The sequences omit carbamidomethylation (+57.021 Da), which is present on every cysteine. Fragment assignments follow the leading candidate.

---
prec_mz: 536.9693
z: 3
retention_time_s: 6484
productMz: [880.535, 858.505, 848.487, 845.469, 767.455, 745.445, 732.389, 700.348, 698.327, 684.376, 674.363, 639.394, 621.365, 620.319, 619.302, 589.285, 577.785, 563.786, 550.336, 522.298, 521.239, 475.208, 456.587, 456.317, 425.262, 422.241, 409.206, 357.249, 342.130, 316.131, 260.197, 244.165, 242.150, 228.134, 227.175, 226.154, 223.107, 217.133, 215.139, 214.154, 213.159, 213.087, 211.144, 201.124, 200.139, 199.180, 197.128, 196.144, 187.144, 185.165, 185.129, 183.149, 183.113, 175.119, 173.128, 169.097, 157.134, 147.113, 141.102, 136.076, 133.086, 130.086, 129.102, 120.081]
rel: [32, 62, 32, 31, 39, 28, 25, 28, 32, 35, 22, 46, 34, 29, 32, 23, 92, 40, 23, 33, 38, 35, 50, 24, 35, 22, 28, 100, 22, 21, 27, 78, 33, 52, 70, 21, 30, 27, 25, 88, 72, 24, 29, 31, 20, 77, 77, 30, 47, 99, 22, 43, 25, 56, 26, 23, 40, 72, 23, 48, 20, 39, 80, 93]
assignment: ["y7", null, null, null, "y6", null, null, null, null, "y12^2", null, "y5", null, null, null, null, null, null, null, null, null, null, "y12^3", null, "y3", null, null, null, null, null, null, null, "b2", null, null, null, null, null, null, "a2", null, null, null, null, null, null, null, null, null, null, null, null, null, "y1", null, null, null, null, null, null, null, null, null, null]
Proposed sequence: QLPAM[Oxidation]TALQTLHLR
Match confidence: high
Calculated mass: 1607.8817 Da
Mass error: +2.7 ppm
Share of listed intensity explained: 16%
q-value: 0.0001
From protein: Protein flightless-1 homolog (FLII, Q13045)
Position in protein: 193-206
Taxon: Homo sapiens
Measured neutral mass: 1607.886 Da

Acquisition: The sample derives from Homo sapiens. The study asks how cancer cells acquire resistance to PROTAC protein degraders. Total proteomes of degrader-resistant cancer cell lines, such as MZ1-resistant SUM159 cells, were compared with parental cells to identify resistance mechanisms, which pointed to the drug efflux pump MDR1. Conditions of this sample: strain: SUM159; material: cancer cells; resistance: MZ1-resistant; extract: total proteome. The sample was digested using trypsin. Which fragmentation method? HCD.